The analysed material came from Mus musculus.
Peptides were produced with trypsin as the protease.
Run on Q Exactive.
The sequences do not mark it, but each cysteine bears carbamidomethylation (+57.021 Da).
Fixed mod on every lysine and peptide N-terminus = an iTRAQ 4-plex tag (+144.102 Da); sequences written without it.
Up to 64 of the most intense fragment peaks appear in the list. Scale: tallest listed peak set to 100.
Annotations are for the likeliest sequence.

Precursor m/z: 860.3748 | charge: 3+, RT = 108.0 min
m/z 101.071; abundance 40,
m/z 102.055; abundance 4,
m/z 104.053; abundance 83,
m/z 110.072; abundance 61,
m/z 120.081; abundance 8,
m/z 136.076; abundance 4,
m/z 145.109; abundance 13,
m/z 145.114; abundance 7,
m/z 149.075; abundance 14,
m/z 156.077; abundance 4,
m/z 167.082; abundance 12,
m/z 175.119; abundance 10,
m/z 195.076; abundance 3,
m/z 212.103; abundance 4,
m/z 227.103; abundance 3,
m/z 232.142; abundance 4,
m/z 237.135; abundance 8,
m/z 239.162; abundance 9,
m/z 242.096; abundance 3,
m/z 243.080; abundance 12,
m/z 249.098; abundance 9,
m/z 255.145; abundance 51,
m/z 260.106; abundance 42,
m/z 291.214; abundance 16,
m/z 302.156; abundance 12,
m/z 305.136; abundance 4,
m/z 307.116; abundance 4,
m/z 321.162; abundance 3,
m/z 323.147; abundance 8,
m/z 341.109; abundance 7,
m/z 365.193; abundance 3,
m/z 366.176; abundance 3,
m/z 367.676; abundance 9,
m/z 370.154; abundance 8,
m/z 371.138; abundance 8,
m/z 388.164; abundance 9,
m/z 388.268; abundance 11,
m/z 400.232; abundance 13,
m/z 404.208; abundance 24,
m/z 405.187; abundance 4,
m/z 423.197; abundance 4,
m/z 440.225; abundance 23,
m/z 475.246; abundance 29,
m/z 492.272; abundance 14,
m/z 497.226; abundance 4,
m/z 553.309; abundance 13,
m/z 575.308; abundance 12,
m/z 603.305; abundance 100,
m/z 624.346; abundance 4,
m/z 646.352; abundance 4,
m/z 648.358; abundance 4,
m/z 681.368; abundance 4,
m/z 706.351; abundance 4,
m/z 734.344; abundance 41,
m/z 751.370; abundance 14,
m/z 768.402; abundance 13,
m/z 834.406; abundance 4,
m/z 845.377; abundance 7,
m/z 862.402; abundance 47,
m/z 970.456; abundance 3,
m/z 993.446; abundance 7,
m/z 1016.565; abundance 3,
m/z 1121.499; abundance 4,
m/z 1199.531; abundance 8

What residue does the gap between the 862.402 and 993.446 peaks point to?
The step is 131.044; methionine (M) has residue mass 131.040 and matches it.

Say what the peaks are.
603.305: b4
104.053: M immonium
110.072: H immonium
255.145: y2
862.402: b6
260.106: internal QM
734.344: b5
101.071: Q immonium
475.246: b3
404.208: b2
440.225: y4
751.370: y8-NH3
768.402: y8
553.309: y5
145.109: whole tag
575.308: a4
388.164: internal QMQ
237.135: y2-H2O
1199.531: y13
323.147: internal GQH
993.446: b7
845.377: b6-NH3
681.368: y7
624.346: y6
1121.499: b8
212.103: y4-NH3²⁺
423.197: y4-NH3
706.351: a5
834.406: a6
366.176: y3-NH3
970.456: y10
365.193: y3-H2O

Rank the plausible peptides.
MQAQMQMQMQGGDSDSGALGQHV
Probability: 0.90

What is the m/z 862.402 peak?
Peak m/z 862.402 -> b6: the first 6 residues (MQAQMQ), charge 1+.

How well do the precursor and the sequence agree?
The deviation from the calculated m/z of 860.3791 is -5.0 ppm.

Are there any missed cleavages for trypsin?
Zero missed sites.

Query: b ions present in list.
b2, b3, b4, b5, b6, b7 and b8.